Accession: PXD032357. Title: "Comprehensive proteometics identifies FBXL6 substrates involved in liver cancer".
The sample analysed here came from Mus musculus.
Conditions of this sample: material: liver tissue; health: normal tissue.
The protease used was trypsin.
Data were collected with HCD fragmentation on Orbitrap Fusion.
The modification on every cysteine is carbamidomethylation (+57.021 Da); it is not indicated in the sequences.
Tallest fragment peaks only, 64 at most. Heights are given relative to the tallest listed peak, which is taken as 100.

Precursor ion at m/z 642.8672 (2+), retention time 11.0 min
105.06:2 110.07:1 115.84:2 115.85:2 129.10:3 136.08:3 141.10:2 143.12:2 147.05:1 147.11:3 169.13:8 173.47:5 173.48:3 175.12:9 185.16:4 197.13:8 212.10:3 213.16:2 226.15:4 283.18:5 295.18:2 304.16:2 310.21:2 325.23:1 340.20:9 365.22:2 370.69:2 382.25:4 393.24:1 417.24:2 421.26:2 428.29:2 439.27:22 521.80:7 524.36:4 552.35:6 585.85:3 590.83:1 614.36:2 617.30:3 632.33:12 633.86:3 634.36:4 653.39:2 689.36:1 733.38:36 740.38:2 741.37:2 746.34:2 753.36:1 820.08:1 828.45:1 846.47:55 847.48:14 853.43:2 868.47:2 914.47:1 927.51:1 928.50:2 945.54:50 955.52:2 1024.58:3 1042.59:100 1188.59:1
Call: K(gg)PVLTSQLER
Certainty: near certain, 99%
Modifications: a diglycine remnant of ubiquitin on K1
Chemical formula: C55H97N17O18
Error: +0.1 ppm
Matched intensity: 78%
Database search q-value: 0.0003
From protein: Aldehyde dehydrogenase family 16 member A1 (Aldh16a1, Q571I9)
Position in protein: 603-612
Taxon: Mus musculus
Stretches of unproven order: S6-Q7
Peak identities:
mz,ion
175.12,y(1)+ +R
304.16,y(2)+ +E
417.24,y(3)+ +L
632.33,y(5)+ +SQ
733.38,y(6)+ +T
846.47,y(7)+ +L
945.54,y(8)+ +V
1042.59,y(9)+ +P
521.80,y(9)++
340.20,b(2)+ +K(gg)P
439.27,b(3)+ +V
552.35,b(4)+ +L
653.39,b(5)+ +T
828.45,y(7)-H2O+
1024.58,y(9)-H2O+
421.26,b(3)-H2O+
524.36,a(4)+
633.86,prec-H2O++
169.13,PV-CO internal
185.16,VL-CO internal
197.13,PV internal
213.16,VL internal
310.21,PVL internal
634.36,prec-H2O++ isotope